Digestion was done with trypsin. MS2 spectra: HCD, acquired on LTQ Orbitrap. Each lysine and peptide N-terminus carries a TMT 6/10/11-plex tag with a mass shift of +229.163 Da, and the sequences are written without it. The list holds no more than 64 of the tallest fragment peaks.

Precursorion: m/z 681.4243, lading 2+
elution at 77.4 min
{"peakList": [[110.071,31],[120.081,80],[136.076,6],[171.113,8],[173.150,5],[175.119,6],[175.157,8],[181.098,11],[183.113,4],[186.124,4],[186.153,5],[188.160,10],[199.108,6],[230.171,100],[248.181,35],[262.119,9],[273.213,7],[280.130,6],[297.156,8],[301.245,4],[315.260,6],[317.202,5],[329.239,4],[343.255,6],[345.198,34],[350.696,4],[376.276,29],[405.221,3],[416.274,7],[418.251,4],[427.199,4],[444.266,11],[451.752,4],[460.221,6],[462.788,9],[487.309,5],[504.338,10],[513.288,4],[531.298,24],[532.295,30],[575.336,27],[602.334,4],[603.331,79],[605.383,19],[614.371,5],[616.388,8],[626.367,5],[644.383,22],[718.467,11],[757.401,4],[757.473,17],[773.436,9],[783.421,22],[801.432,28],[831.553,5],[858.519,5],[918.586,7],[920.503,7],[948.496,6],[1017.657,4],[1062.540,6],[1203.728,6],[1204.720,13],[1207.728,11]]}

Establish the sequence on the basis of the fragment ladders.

From precursor m/z 681.4243 and charge 2+, the neutral mass comes to 1360.834 Da.

y series, reading in from the C-terminus, initial value water plus a proton (19.018):
y1 376.276: +357.258 = K(+229.16)
y2 504.338: +128.062 = Q
y3 605.383: +101.045 = T
y4 718.467: +113.084 = L/I
y5 831.553: +113.086 = L/I
y6 918.586: +87.033 = S
y7 1017.657: +99.071 = V
Spacing between the final y ion and MH+: 344.18 = D with the terminal +229.16

The b ions, taken from the N-terminus, build up from a proton (1.007):
b1 345.198: +344.191 = D with the terminal +229.16
b2 444.266: +99.068 = V
b3 531.298: +87.032 = S
b4 644.383: +113.085 = L/I
b5 757.473: +113.090 = L/I
b6 858.519: +101.046 = T
Last b -> MH+ - H2O (whole peptide): 485.31 = a gap (could be K(+229.16) + Q, in either order)

Peptide matched to the spectrum: DVSLLTQK, computed mass 1360.833 Da. Note that the steps do not separate L from I.

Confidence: secure
Peaks accounted for: whole tag at 230.171, a1 at 317.202, b1 at 345.198, y1 at 376.276, b2 at 444.266, y2-NH3 at 487.309, y2 at 504.338, b3-H2O at 513.288, b3 at 531.298, y3 at 605.383, a4 at 616.388, b4-H2O at 626.367, b4 at 644.383, y4 at 718.467, b5 at 757.473, y5 at 831.553, b6 at 858.519, y6 at 918.586, y7 at 1017.657